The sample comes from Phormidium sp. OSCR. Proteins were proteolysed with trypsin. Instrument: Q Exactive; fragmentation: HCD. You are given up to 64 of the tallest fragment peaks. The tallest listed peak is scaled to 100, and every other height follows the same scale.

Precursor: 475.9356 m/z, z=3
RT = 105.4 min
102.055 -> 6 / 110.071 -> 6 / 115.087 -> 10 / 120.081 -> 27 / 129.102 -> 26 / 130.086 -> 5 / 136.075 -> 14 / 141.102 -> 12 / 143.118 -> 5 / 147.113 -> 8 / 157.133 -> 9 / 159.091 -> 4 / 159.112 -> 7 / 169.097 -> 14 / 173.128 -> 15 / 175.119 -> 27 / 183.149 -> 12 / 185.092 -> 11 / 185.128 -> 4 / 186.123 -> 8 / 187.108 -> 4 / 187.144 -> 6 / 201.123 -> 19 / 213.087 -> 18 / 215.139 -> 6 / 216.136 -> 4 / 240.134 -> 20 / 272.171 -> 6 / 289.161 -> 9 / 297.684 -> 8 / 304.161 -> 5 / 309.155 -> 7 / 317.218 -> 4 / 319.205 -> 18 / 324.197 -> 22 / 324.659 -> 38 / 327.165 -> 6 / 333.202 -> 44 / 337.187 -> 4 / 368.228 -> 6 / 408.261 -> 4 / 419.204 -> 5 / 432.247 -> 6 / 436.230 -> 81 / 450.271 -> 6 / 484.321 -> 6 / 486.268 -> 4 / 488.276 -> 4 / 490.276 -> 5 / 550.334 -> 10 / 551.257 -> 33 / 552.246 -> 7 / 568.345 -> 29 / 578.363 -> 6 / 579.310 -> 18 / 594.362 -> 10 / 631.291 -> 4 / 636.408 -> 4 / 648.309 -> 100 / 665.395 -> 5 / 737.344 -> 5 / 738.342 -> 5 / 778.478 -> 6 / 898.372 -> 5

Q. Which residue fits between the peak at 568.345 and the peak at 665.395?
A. The gap comes to 97.050. The residue that fits is proline (P), residue mass 97.053.

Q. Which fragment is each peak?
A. 175.119: y1 +R; 289.161: y3 +GG; 436.230: y4 +F; 551.257: y5 +D; 648.309: y6 +P; 324.659: y6(2+); 201.123: b2 +LS; 568.345: b6; 665.395: b7 +P; 333.202: b7(2+); 778.478: b8 +I; 419.204: y4-NH3; 408.261: b4-H2O; 550.334: b6-H2O; 324.197: b7-H2O(2+); 173.128: a2; 141.102: int PA-CO; 169.097: int PA; 185.092: int PD-CO; 213.087: int PD; 216.136: int SK; 240.134: int PAA; 337.187: int PAAP; 368.228: int KPAA; 450.271: int PAAPI; 120.081: immonium F

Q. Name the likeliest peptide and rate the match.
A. LSKPAAPIPDFGGR
Assignment confidence: very strong, 99%
Runners-up: n/a

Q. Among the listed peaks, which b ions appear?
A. b2, b6, b7 and b8.

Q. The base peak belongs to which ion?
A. The peak at m/z 648.309 is the ion y6, which here means the last 6 residues (PDFGGR), charge 1+.

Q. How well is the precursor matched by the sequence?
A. +5.2 ppm, based on a calculated m/z of 475.9331.